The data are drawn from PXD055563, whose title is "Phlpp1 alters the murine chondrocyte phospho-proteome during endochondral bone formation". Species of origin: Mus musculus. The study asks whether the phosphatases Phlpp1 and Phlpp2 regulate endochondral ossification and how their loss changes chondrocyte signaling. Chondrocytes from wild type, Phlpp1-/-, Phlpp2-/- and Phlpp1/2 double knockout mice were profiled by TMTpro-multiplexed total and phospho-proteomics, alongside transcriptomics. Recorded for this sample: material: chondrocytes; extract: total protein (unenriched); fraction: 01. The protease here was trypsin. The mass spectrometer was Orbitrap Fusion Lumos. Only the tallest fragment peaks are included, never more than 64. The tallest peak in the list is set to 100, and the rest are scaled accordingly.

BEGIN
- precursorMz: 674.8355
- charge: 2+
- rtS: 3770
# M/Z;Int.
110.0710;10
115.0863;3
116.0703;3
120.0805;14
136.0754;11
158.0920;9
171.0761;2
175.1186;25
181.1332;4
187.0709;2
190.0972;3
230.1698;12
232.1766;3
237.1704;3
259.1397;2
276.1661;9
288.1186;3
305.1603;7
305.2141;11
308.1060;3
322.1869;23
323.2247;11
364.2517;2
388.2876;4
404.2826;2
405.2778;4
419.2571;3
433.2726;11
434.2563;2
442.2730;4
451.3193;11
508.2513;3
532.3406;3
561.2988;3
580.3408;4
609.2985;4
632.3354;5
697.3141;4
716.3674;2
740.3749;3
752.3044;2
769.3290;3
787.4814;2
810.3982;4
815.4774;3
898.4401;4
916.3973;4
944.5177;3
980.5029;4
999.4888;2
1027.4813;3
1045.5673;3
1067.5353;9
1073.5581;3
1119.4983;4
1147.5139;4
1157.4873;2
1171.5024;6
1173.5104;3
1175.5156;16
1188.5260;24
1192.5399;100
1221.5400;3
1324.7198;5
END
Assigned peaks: 120.0805 [imm. F] | 158.0920 [y1-NH3] | 175.1186 [y1] | 288.1186 [internal-TGE] | 305.1603 [y2-NH3] | 305.2141 [whole tag] | 322.1869 [y2] | 405.2778 [a1] | 433.2726 [b1] | 508.2513 [y4] | 580.3408 [b2] | 609.2985 [y5] | 740.3749 [b3] | 752.3044 [y6-NH3] | 769.3290 [y6] | 898.4401 [b5] | 916.3973 [y7] | 999.4888 [a6] | 1027.4813 [b6]
First choice: (+304.21)-QFC(+57.02)TGEFR
Conf.: 99%
Modifications: a TMTpro tag on the N-terminus and carbamidomethylation on C3 | Molecular formula: C53[13C]7H90N14[15N]2O17S | Residues whose order the peaks leave open: none